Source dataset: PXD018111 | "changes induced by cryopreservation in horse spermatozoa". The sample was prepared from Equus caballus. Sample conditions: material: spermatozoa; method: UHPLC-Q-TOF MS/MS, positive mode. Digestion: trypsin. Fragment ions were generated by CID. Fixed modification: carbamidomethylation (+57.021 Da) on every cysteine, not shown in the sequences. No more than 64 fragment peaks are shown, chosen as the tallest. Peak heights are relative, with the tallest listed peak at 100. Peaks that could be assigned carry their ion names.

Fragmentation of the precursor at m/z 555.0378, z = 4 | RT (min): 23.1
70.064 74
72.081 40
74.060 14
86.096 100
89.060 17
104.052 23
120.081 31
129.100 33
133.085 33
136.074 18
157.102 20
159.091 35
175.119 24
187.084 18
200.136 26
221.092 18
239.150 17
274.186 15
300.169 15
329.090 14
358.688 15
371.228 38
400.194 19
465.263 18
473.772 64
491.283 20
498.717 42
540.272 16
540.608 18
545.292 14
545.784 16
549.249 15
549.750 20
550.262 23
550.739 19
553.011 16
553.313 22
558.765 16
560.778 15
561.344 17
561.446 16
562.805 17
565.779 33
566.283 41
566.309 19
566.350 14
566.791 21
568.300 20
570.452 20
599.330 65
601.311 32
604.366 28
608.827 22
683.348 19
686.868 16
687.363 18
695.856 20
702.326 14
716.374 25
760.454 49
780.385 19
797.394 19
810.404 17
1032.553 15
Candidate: unidentified
Neutral mass: 2216.122 Da